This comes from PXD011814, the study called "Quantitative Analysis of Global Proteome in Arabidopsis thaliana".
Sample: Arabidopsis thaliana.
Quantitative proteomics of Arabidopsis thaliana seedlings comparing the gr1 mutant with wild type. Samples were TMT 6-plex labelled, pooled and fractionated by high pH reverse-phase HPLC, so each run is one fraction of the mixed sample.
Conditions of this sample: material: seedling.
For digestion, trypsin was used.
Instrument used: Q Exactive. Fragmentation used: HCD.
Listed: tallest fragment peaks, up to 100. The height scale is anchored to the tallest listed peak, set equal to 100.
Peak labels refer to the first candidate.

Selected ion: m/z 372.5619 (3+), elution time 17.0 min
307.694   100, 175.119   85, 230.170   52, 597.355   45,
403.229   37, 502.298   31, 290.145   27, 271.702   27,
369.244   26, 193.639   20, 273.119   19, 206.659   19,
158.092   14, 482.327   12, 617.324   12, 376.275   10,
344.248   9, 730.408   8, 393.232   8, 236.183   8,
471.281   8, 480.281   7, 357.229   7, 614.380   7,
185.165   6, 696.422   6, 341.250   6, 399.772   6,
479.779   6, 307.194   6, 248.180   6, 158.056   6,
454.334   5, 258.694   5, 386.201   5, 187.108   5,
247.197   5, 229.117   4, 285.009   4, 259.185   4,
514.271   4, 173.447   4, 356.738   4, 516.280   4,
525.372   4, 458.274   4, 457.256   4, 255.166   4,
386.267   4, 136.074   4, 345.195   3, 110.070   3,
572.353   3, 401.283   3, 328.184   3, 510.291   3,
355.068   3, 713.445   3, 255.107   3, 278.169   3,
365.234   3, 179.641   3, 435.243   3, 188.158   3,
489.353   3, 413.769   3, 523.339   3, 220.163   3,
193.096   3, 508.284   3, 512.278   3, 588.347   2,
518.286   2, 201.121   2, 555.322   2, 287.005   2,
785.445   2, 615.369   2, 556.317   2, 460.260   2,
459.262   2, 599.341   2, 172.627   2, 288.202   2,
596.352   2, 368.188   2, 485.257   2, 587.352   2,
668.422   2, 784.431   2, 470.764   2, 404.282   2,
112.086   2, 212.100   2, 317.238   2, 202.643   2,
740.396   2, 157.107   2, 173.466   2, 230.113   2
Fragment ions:
175.119 y1+ +R
290.145 y2+ +D
403.229 y3+ +I
502.298 y4+ +V
617.324 y5+ +D
730.408 y6+ +L
386.267 b1+ +[+229.1629]-R
193.639 b1++
614.380 b3+ +LD
307.694 b3++
713.445 b4+ +V
357.229 b4++
413.769 b5++ +I
471.281 b6++ +D
157.107 y1-H2O+
158.092 y1-NH3+
273.119 y2-NH3+
386.201 y3-NH3+
482.327 b2-NH3+
597.355 b3-NH3+
696.422 b4-NH3+
201.121 LD-CO internal
229.117 LD internal
328.184 LDV internal
112.086 immonium R-NH3
230.170 cleaved tag
Assignment: [+229.1629]-RLDVIDR
Match probability: 99%
Molecular formula: C45[13C]4H87N14[15N]O14
Monoisotopic mass: 1114.6661 Da
Precursor error: -2.0 ppm
Matched intensity: 62%
Bond coverage: 6 of 6
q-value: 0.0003